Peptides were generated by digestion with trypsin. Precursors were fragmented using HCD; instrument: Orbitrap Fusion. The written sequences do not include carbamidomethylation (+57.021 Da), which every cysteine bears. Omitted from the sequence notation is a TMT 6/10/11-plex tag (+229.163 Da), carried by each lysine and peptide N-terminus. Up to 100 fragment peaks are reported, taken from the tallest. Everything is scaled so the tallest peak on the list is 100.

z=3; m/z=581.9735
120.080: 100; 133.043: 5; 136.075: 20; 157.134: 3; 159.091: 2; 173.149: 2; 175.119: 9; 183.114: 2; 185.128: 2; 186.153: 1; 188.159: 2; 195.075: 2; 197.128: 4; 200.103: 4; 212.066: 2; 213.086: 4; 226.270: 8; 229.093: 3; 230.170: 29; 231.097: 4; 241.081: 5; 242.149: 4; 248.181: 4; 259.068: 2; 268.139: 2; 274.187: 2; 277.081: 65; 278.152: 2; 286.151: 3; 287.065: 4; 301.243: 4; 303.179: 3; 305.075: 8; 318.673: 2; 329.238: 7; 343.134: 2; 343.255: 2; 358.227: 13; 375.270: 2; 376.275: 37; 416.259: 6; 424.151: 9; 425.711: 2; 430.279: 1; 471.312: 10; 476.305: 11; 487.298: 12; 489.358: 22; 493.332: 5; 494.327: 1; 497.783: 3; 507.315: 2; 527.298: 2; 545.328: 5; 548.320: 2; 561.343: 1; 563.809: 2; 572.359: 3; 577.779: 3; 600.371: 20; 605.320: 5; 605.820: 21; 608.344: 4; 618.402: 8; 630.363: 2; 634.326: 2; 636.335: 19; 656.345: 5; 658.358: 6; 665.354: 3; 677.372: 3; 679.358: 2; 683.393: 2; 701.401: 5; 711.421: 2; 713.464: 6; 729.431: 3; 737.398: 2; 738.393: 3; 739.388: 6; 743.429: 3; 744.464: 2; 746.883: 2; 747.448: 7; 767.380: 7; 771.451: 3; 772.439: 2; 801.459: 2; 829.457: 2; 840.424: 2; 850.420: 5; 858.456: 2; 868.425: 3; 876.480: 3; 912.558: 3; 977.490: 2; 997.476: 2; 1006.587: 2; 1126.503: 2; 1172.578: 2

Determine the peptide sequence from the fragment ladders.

The precursor ion at m/z 581.9735 carries charge 3+, so its neutral mass is 1742.899 Da.

In the y series, reading runs from the C-terminus and begins at water plus a proton (19.018):
y1 376.275: +357.257 = K(+229.16)
y2 489.358: +113.083 = L/I
y3 618.402: +129.044 = E
y4 747.448: +129.046 = E
y5 876.480: +129.032 = E
Last y ion to whole peptide (MH+): 867.43 = unidentified residues

b series read N-terminus first; origin at a proton (1.007):
b1 329.238: +328.231 = V with the terminal +229.16
b2 476.305: +147.067 = F
b3 636.335: +160.030 = C(+57.02)
b4 767.380: +131.045 = M
b5 868.425: +101.045 = T
b6 997.476: +129.051 = E
b7 1126.503: +129.027 = E
Remaining mass between the last b ion and MH+ - H2O: 599.39 = unidentified residues

Record: peptide VFCMTEEELK, matched; mass 1742.899 Da, calculated. The mass differences alone cannot distinguish L from I.

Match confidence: 0.99
Marked peaks:
376.275	y1
489.358	y2
618.402	y3
747.448	y4
876.480	y5
329.238	b1
476.305	b2
636.335	b3
767.380	b4
868.425	b5
997.476	b6
1126.503	b7
729.431	y4-H2O
850.420	b5-H2O
301.243	a1
608.344	a3
840.424	a5
120.080	imm. F
133.043	imm. C(cam)
230.170	intact tag